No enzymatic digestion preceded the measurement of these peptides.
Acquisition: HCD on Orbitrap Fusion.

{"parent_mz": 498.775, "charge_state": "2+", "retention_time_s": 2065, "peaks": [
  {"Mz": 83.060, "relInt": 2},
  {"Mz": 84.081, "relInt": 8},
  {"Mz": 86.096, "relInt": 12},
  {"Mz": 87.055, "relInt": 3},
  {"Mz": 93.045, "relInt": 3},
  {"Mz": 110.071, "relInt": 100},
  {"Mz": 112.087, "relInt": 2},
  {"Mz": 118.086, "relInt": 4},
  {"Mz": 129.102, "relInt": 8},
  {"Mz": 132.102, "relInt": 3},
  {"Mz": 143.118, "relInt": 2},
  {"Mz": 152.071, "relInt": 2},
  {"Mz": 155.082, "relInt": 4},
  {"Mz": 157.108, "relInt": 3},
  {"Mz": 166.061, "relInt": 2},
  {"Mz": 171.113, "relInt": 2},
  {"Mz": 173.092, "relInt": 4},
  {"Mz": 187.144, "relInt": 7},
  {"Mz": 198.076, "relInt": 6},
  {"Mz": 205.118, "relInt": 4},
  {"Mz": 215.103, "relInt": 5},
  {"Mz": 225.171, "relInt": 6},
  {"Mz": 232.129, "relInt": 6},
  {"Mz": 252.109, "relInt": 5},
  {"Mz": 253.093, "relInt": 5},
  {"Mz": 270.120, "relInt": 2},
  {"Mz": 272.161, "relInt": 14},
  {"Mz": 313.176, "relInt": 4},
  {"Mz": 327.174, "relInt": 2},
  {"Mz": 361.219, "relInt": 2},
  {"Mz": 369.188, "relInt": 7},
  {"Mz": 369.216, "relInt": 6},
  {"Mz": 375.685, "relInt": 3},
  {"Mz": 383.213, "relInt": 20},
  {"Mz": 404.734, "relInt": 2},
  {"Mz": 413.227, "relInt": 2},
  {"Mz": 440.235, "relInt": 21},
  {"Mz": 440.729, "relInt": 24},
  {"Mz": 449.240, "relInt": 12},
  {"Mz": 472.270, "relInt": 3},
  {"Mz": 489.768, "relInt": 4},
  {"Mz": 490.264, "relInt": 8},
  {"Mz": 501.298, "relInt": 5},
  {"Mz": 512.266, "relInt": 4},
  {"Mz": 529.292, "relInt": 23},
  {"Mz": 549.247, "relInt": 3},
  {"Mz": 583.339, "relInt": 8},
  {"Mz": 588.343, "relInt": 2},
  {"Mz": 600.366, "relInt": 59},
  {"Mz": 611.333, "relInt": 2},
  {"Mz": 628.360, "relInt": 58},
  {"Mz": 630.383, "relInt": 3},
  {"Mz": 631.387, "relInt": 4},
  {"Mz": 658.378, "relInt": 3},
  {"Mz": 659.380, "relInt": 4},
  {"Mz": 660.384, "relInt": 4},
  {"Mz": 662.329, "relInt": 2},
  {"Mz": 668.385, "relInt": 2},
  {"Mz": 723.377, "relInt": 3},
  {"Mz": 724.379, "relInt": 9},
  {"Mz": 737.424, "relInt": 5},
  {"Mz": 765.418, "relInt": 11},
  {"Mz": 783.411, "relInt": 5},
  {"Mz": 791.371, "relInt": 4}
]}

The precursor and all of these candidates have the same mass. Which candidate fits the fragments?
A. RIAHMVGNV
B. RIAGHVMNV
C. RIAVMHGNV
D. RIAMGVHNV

It is D, RIAMGVHNV. Matched fragment ions of the b and y series: 5 for A, 5 for B, 5 for C and 9 for D.

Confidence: firm
Peak annotations:
86.096,L/I immonium
87.055,N immonium
110.071,H immonium
112.087,R-NH3 immonium
118.086,y1
215.103,y2-NH3
232.129,y2
252.109,internal-HN
369.188,y3
383.213,b7++
440.235,b8++
472.270,b4
489.768,precursor-H2O++
490.264,precursor-NH3++
501.298,a5
512.266,b5-NH3
529.292,b5
600.366,a6
611.333,b6-NH3
628.360,b6
737.424,a7
765.418,b7